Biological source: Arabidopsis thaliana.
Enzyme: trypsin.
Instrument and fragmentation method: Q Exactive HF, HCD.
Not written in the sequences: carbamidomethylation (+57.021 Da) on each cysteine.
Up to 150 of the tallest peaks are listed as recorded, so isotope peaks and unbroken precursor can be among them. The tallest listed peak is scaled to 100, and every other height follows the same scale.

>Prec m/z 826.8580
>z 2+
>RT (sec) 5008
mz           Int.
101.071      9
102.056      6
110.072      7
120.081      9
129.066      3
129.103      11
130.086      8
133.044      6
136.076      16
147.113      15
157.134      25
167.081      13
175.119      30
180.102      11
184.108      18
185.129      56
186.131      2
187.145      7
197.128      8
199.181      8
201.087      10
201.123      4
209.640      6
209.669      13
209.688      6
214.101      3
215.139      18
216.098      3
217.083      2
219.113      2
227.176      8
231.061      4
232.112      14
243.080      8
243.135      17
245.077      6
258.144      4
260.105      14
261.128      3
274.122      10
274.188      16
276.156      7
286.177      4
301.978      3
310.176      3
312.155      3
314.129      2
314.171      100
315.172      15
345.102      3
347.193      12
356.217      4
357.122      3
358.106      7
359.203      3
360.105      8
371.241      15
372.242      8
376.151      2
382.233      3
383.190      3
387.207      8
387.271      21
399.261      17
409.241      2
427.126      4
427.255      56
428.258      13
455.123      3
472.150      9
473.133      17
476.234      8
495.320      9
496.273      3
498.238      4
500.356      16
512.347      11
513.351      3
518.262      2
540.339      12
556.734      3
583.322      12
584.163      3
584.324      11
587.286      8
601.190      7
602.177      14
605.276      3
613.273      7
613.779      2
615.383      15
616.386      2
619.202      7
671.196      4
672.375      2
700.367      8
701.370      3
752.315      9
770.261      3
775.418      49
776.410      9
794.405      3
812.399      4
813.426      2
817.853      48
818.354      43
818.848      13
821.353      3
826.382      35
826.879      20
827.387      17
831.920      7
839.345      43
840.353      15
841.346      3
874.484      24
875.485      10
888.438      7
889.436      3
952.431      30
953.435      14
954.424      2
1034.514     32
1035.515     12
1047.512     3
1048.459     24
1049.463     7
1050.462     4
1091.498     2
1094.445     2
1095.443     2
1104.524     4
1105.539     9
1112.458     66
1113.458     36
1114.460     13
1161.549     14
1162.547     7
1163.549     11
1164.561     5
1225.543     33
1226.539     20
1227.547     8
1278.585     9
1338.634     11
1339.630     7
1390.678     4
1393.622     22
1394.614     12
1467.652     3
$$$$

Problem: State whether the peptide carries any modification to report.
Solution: Yes, the following: deamidation on N4.

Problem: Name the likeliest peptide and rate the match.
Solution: QMDN[Deamidated]ECVCDLLVR
How sure: secure, 99%

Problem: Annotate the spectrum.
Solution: y1 (175.119); y2 (274.188); y3 (387.271); y4 (500.356); y5 (615.383); y6 (775.418); y7 (874.484); y8 (1034.514); y9 (1163.549); y10 (1278.585); y11 (1393.622); b2 (260.105); b5 (619.202); b2-NH3 (243.080); b3-H2O (357.122); b3-NH3 (358.106); b4-H2O (472.150); b4-NH3 (473.133); b5-H2O (601.190); b5-NH3 (602.177); a1 (101.071); a2 (232.112); prec-H2O++ (817.853); internal-DN[Deamidated]E (360.105); imm E (102.056); imm C(cam) (133.044); y5 M+1 (616.386); prec-H2O++ M+1 (818.354); prec-H2O++ M+2 (818.848); y7 M+1 (875.485); y8 M+1 (1035.515); y9 M+1 (1164.561); y11 M+1 (1394.614)

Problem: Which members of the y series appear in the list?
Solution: y1, y2, y3, y4, y5, y6, y7, y8, y9, y10 and y11.

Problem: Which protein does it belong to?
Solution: Tetratricopeptide repeat (TPR)-like superfamily protein (At3g63095, A8MRN4), residues 206 to 218; the same sequence is also encoded elsewhere (other genes: 3).